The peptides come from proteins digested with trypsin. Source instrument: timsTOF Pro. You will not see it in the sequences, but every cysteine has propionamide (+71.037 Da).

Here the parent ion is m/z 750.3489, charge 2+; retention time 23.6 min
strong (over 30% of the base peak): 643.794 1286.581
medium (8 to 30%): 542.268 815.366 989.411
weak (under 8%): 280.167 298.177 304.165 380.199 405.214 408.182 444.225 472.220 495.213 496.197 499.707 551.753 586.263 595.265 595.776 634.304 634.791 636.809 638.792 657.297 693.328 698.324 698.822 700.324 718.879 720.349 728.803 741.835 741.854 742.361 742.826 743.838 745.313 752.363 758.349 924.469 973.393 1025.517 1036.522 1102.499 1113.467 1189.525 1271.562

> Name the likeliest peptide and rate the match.
NVPSLCGTDHTER
Assignment confidence: very strong
Could also be: nothing close

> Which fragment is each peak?
304.165 [y2 +ER] | 405.214 [y3 +T] | 542.268 [y4 +H] | 657.297 [y5 +D] | 758.349 [y6 +T] | 815.366 [y7 +G] | 408.182 [y7 2+] | 989.411 [y8 +C] | 495.213 [y8 2+] | 1102.499 [y9 +L] | 551.753 [y9 2+] | 1189.525 [y10 +S] | 595.265 [y10 2+] | 1286.581 [y11 +P] | 643.794 [y11 2+] | 693.328 [y12 2+ +V] | 742.361 [b7] | 586.263 [y10-H2O 2+] | 634.791 [y11-H2O 2+] | 380.199 [b4-H2O] | 741.835 [p-NH3 2+] | 280.167 [internal-PSL-H2O] | 298.177 [internal-PSL] | 472.220 [internal-PSLC]